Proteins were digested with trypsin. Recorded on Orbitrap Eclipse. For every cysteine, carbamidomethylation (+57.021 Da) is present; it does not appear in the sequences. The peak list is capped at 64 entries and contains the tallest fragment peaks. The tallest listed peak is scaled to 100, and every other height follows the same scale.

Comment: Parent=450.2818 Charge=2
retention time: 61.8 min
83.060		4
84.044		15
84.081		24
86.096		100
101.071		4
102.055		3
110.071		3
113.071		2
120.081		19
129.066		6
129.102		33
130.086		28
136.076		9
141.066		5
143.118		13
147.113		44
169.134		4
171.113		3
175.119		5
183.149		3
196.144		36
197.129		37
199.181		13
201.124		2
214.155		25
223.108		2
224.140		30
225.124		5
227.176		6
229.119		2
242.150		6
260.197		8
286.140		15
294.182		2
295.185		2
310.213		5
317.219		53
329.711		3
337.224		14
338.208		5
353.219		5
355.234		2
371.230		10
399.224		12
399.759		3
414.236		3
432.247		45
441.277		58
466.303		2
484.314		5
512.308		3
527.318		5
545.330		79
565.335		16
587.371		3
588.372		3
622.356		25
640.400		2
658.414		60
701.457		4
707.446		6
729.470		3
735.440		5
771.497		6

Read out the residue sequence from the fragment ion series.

For the precursor at m/z 450.2818 in charge state 2+, the neutral mass is 898.549 Da.

y ions read from the C-terminal end; the starting point is water plus a proton (19.018):
y1 147.113: +128.095 = K
y2 260.197: +113.084 = L/I
y3 317.219: +57.022 = G
y4 432.247: +115.028 = D
y5 545.330: +113.083 = L/I
y6 658.414: +113.084 = L/I
y7 771.497: +113.083 = L/I
Subtracting the last y ion from MH+: 128.06 = Q

b ions: N-terminus first, starting mass one proton (1.007):
b2 242.150: +241.143 = a gap that may be L/I + Q (this step gives no order)
b3 355.234: +113.084 = L/I

The peptide in the match is QLILDGLK, at 898.549 Da by calculation. The steps do not tell L from I, so the letters chosen there are not shown by the ladders.

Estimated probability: 99%
Fragment ions: 84.044 -> imm Q-NH3, 84.081 -> imm K-NH3, 86.096 -> imm L/I, 101.071 -> a1, 129.102 -> y1-H2O, 130.086 -> y1-NH3, 143.118 -> internal GL-CO, 147.113 -> y1, 171.113 -> internal GL, 199.181 -> internal LI-CO, 201.124 -> internal LD-CO, 214.155 -> a2, 224.140 -> b2-H2O, 225.124 -> b2-NH3, 227.176 -> internal LI, 229.119 -> internal LD, 242.150 -> b2, 260.197 -> y2, 286.140 -> internal LDG, 317.219 -> y3, 329.711 -> y6++, 337.224 -> b3-H2O, 338.208 -> b3-NH3, 355.234 -> b3, 399.224 -> internal ILDG, 414.236 -> y4-H2O, 432.247 -> y4, 441.277 -> prec-H2O++, 527.318 -> y5-H2O, 545.330 -> y5, 565.335 -> b5-H2O, 622.356 -> b6-H2O, 640.400 -> y6-H2O, 658.414 -> y6, 735.440 -> b7-H2O, 771.497 -> y7